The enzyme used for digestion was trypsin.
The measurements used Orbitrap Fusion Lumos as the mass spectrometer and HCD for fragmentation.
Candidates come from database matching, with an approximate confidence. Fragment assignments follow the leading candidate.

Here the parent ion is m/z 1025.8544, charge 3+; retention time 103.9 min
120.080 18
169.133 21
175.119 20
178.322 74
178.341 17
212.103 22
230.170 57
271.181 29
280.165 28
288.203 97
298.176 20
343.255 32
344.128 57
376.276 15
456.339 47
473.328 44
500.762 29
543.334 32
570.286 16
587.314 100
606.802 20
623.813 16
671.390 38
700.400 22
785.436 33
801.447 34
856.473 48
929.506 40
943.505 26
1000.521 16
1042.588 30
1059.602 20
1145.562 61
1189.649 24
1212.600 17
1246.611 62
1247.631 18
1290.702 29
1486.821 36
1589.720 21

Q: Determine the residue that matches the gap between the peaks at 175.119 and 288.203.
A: The step is 113.084; leucine or isoleucine (L/I) has residue mass 113.084 and matches it.

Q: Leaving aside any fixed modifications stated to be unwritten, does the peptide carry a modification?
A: The answer is yes: a TMT 6/10/11-plex tag on the N-terminus.

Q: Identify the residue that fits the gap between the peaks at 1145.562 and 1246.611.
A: It works out to 101.049, which fits threonine (T) (residue mass 101.048).

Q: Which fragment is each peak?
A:
y1 175.119
y2 288.203
y5 587.314
y6 700.400
y7 801.447
y8 929.506
y9 1042.588
y10 1189.649
y11 1290.702
y13 1486.821
b3 543.334
b4 671.390
b5 785.436
b6 856.473
b7 943.505
b9 1145.562
b10 1246.611
b13 1589.720
y5-NH3 570.286
PVT-H2O internal 280.165
PVT internal 298.176
PMD internal 344.128
Imm-F 120.080
intact tag 230.170

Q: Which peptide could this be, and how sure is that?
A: (+229.16)-ELAQNASSDTPMDPVTFIQTLPSDLR (98%)